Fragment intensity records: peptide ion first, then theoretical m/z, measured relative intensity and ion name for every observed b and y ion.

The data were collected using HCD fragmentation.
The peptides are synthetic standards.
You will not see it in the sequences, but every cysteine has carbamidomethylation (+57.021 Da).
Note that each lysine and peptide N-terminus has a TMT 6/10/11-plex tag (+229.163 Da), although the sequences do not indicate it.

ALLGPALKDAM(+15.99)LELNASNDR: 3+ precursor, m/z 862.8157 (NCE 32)
175.119 75 y1
301.207 38 b1
414.291 50 b2
527.375 50 b3
584.397 25 b4
611.918 25 b8^2
669.431 100 b9^2
704.950 25 b10^2
778.468 12 b11^2
789.385 12 y7
899.531 12 b13^2
1030.536 12 y17^2
1206.664 12 b19^2

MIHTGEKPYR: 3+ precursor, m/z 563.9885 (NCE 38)
175.119 93 y1
306.180 22 b3^2
356.704 11 b4^2
361.211 85 b1
396.750 57 y4^2
435.235 36 y3
449.736 13 b6^2
474.295 100 b2
489.782 12 y6^2
540.306 32 y7^2
608.835 65 y8^2
611.354 36 b3
628.365 62 b7^2
665.377 50 y9^2
712.401 8 b4
758.423 45 b9^2
769.423 35 b5
898.465 20 b6
978.557 28 y6
1079.605 32 y7
1216.664 11 y8

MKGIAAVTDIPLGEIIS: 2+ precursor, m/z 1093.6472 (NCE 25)
219.134 2 y2
332.218 1 y3
615.886 1 b8^2
673.399 25 b9^2
718.469 1 b2
728.419 56 y7
729.941 58 b10^2
778.468 6 b11^2
835.010 25 b12^2
841.503 9 y8
863.521 10 b13^2
888.574 2 b4
928.042 68 b14^2
959.611 3 b5
984.584 100 b15^2
1030.648 3 b6
1041.126 74 b16^2
1057.578 1 y10
1129.717 8 b7
1156.646 1 y11
1230.764 3 b8
1345.791 10 b9
1458.875 32 b10

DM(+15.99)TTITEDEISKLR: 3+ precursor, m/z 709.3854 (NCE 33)
175.119 28 y1
288.203 3 y2
345.197 23 b1
423.292 35 y5^2
487.813 100 y6^2
545.327 34 y7^2
593.280 3 b3
609.848 3 y8^2
660.372 11 y9^2
694.328 12 b4
716.914 6 y10^2
732.493 10 y4
767.438 45 y11^2
807.412 13 b5
817.962 11 y12^2
891.479 3 y13^2
908.460 4 b6
976.519 9 b13^2
1152.529 16 b8
1281.572 3 b9
1319.737 14 y9

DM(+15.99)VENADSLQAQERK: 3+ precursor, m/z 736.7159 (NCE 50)
266.692 5 y2^2
331.213 1 y3^2
345.197 100 b1
376.276 48 y1
430.761 2 y5^2
492.233 16 b2
494.790 2 y6^2
532.377 9 y2
551.333 4 y7^2
591.301 10 b3
594.849 11 y8^2
652.362 1 y9^2
661.419 3 y3
720.344 5 b4
789.478 3 y4
834.386 4 b5
860.515 8 y5
988.574 7 y6
1101.658 4 y7
1188.690 9 y8
1303.717 3 y9
1374.754 2 y10
1488.797 2 y11

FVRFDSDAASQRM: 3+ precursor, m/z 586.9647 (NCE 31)
150.058 5 y1
306.159 2 y2
316.708 10 b3^2
377.239 4 b1
390.242 2 b4^2
434.218 3 y3
447.755 100 b5^2
476.307 5 b2
491.271 5 b6^2
521.250 11 y4
548.785 91 b7^2
584.303 13 b8^2
592.287 18 y5
619.822 20 b9^2
663.324 57 y6
727.367 9 b11^2
778.351 6 y7
865.383 30 y8
980.410 3 y9
1127.479 2 y10

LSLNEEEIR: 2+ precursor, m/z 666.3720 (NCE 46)
175.119 100 y1
288.203 78 y2
343.254 41 b1
417.246 14 y3
430.286 54 b2
543.370 32 b3
546.288 16 y4
657.413 42 b4
675.331 3 y5
786.456 25 b5
902.458 3 y7
915.498 11 b6
989.490 4 y8